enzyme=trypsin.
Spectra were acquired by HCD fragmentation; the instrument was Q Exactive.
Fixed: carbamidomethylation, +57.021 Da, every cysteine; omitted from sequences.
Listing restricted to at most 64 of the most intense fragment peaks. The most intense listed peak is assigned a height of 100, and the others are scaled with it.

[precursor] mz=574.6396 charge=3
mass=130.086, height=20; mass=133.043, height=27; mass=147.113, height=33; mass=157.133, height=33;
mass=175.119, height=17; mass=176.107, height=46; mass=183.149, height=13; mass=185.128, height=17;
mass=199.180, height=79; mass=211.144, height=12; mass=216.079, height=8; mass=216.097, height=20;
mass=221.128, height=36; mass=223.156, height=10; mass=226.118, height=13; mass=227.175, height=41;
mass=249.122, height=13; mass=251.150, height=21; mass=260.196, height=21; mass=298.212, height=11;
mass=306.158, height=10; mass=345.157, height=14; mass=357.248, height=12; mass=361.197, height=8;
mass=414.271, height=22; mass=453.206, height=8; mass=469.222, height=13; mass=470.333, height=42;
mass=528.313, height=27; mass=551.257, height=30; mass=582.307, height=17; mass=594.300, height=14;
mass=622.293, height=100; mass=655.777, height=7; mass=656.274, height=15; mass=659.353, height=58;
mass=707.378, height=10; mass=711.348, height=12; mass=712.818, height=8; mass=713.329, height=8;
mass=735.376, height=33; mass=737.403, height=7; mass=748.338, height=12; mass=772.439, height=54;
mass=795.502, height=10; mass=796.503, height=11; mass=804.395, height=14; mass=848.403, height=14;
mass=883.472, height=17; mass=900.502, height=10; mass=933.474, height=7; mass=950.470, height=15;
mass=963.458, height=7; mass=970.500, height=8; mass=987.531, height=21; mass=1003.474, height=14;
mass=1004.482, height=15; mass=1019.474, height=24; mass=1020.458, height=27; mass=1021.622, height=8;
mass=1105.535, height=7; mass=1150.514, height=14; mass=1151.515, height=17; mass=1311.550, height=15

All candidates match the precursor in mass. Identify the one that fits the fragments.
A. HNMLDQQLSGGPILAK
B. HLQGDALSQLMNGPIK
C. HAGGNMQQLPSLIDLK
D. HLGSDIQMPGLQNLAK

The peptide is HLQGDALSQLMNGPIK (B).

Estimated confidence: 0.99
Labelled peaks:
  147.113 y1
  260.196 y2
  357.248 y3
  414.271 y4
  528.313 y5
  659.353 y6
  772.439 y7
  900.502 y8
  987.531 y9
  251.150 b2
  551.257 b5
  622.293 b6
  735.376 b7
  950.470 b9
  130.086 y1-NH3
  883.472 y8-NH3
  970.500 y9-NH3
  361.197 b3-H2O
  804.395 b8-H2O
  223.156 a2
  594.300 a6
  707.378 a7
  157.133 internal AL-CO
  183.149 internal PI-CO
  185.128 internal AL
  211.144 internal PI
  216.097 internal SQ
Another precursor seems to contribute: ILALCMGNHELYMR (3+), giving y1 175.119, b2 227.175, b3 298.212, y2 306.158, y3 469.222, y4 582.307, y5 711.348, y6 848.403, y8 1019.474, y9 1150.514